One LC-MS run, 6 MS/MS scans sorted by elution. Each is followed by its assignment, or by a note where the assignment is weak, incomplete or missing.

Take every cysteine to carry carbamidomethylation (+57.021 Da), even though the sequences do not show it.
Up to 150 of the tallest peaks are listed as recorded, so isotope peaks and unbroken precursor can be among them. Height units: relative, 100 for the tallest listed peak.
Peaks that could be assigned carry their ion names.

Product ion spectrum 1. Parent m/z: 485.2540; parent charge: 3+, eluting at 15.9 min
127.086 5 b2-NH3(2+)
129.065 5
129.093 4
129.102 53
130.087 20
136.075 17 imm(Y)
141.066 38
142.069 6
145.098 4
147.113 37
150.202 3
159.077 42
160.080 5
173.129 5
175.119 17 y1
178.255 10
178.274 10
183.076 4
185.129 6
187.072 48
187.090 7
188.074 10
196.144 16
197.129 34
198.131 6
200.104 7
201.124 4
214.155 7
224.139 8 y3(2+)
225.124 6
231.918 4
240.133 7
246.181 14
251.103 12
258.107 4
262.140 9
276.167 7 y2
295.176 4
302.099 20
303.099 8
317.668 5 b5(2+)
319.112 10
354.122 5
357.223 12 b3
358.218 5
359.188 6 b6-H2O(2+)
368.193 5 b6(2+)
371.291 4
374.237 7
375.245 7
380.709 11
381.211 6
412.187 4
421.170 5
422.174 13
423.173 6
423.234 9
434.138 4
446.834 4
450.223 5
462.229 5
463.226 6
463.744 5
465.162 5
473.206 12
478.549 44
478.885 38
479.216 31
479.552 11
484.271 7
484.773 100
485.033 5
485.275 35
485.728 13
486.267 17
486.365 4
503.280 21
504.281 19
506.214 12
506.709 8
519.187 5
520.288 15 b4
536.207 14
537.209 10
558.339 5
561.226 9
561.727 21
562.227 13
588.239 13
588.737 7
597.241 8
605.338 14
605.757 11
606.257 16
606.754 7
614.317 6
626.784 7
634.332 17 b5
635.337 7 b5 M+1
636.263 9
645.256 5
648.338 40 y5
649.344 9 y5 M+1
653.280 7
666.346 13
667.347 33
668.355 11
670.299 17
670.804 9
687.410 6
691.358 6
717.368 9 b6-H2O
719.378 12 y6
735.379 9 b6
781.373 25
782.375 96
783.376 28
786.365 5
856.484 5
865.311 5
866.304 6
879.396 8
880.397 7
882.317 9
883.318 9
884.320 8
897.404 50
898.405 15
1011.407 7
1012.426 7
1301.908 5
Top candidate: RLSYNTASNK(+43.01)TR
Assignment confidence: possible

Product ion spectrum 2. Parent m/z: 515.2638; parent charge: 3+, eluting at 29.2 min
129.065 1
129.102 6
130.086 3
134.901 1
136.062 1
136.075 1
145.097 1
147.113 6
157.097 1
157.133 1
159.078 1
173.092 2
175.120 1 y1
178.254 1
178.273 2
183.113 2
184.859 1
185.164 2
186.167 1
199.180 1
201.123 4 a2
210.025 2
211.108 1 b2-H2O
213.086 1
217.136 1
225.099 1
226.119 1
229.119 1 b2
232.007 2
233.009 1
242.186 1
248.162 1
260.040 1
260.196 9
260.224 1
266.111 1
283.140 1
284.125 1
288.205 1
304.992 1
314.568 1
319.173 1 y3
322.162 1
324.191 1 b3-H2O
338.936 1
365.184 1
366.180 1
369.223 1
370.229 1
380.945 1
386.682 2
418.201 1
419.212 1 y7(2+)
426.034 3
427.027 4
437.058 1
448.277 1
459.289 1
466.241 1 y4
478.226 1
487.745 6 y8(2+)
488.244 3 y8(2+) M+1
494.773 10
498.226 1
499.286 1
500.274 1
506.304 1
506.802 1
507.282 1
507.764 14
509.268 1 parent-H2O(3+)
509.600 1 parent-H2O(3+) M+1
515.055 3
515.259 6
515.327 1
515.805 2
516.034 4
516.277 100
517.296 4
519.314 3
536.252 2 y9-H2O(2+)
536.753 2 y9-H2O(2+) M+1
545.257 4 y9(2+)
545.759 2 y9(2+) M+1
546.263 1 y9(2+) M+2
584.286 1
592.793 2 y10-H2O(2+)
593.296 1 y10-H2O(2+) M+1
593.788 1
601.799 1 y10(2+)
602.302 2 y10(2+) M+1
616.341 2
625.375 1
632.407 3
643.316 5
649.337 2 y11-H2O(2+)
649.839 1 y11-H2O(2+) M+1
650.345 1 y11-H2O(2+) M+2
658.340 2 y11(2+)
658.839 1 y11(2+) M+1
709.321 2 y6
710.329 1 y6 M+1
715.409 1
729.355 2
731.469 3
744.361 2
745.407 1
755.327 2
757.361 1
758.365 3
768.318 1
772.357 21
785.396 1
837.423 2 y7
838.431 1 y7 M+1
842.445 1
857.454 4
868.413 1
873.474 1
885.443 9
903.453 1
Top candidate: EVLLN(+0.98)HKNEFSGR
Assignment confidence: confident
Mods: deamidation on N5; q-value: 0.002

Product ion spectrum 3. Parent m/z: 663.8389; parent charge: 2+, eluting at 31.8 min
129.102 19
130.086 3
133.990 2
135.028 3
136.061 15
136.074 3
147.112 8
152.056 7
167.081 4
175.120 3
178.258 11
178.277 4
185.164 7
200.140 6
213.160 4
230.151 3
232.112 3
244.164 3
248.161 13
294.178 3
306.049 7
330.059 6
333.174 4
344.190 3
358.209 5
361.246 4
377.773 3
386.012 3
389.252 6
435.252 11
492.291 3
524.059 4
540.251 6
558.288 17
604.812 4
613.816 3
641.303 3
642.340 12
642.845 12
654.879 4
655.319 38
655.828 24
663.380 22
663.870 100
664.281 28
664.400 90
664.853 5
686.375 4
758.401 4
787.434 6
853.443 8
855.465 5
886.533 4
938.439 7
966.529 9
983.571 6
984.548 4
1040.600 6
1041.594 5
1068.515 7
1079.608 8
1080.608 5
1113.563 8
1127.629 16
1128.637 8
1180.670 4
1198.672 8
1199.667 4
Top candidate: no confident match

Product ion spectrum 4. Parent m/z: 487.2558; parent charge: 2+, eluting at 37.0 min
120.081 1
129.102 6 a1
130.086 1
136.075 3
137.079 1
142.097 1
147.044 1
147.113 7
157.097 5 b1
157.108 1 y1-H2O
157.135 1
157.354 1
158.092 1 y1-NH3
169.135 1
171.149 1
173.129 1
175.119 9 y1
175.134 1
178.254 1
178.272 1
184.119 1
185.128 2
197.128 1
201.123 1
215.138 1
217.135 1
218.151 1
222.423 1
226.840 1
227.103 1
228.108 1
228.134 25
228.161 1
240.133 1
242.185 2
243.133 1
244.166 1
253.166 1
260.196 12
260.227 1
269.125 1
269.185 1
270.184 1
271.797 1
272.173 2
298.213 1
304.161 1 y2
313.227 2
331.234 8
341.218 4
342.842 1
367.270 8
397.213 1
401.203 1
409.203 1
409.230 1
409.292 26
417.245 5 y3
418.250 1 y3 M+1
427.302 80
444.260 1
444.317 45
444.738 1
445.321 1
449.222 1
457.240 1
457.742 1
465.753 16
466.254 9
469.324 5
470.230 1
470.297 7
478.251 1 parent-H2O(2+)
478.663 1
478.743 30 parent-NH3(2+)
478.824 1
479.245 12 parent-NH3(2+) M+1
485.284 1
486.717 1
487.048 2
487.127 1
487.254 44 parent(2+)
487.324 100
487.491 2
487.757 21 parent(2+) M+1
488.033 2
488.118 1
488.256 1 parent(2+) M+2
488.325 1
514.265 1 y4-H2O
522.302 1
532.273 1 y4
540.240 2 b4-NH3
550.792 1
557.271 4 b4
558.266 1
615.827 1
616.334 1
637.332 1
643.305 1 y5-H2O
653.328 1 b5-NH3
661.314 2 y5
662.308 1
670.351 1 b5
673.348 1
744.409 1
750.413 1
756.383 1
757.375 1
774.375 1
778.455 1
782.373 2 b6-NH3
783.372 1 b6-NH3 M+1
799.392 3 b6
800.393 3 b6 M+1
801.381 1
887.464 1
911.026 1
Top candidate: (+43.01)-LREDLER
Assignment confidence: likely

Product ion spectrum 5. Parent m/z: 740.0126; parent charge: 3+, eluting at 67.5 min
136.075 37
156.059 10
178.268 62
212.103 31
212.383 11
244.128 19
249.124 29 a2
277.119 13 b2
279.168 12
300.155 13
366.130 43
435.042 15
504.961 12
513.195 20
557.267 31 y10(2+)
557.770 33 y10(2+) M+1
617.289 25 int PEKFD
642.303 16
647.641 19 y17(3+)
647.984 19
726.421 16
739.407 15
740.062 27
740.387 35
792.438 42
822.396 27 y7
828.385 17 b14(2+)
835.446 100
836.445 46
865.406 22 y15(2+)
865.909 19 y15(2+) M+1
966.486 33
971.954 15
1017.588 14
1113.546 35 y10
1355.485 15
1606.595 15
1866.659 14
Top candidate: EFPNPEKFDPGHFLDENGK as its M+1 isotope
Assignment confidence: probable
Mods: none; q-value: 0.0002

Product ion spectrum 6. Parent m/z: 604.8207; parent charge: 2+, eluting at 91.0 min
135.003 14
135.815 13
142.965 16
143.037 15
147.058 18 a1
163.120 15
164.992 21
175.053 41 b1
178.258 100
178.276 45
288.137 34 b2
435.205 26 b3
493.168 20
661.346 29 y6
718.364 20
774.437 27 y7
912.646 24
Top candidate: (+43.01)-MLFLVAQDTK
Assignment confidence: possible

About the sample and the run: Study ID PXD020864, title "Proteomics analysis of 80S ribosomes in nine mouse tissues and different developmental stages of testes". The sample was prepared from Mus musculus. The study profiles the protein composition of 80S monosomes purified from nine adult mouse tissues to look for tissue-specific ribosome heterogeneity. It also profiles testes at 1, 2, 3 and 4 weeks after birth to follow ribosome composition during testis development. 80S monosomes isolated; proteins extracted in urea buffer, trypsin digested, desalted on tC18 Sep-Pak; nanoLC (Easy-nLC 1200, PepMap C18 trap and 25 cm analytical column) coupled to Orbitrap Fusion Lumos. Proteins were subjected to digestion with trypsin. Instrument: Orbitrap Fusion Lumos, HCD.